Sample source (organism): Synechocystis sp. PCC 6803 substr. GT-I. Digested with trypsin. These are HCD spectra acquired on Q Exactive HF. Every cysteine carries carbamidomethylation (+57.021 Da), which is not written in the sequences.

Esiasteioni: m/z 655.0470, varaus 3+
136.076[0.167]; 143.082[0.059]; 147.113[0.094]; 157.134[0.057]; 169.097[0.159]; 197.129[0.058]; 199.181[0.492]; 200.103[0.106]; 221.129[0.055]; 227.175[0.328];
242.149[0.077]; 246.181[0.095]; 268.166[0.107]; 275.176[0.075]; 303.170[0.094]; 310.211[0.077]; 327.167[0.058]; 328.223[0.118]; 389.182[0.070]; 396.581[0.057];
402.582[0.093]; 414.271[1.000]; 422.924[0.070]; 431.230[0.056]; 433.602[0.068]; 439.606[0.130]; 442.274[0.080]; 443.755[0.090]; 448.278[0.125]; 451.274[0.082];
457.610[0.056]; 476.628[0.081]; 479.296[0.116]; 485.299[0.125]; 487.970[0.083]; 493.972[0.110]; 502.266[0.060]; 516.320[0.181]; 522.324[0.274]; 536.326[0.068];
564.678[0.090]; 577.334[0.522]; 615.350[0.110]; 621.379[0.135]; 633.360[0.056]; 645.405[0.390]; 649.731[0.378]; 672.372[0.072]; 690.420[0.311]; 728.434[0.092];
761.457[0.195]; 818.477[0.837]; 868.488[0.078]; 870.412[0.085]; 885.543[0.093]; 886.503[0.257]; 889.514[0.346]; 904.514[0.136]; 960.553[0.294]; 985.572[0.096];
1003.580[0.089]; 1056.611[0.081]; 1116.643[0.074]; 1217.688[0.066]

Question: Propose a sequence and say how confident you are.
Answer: LLTFGTITGVAAGALYPAVK
ID confidence: 99%
Other candidates: none

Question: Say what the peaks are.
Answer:
| m/z | ion |
|---|---|
| 136.076 | imm. Y |
| 143.082 | internal AA |
| 147.113 | y1 |
| 169.097 | internal PA |
| 199.181 | a2 |
| 200.103 | internal AAG |
| 227.175 | b2 |
| 242.149 | internal VAA |
| 246.181 | y2 |
| 268.166 | internal PAV |
| 310.211 | b3-H2O |
| 328.223 | b3 |
| 414.271 | y4 |
| 431.230 | internal YPAV |
| 577.334 | y5 |
| 615.350 | b6-H2O |
| 633.360 | b6 |
| 690.420 | y6 |
| 728.434 | b7-H2O |
| 761.457 | y7 |
| 818.477 | y8 |
| 886.503 | b9-H2O |
| 889.514 | y9 |
| 904.514 | b9 |
| 960.553 | y10 |
| 985.572 | b10-H2O |
| 1003.580 | b10 |
| 1056.611 | b11-H2O |
| 1116.643 | y12 |
| 1217.688 | y13 |

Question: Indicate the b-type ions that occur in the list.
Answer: b2, b3, b6, b9 and b10.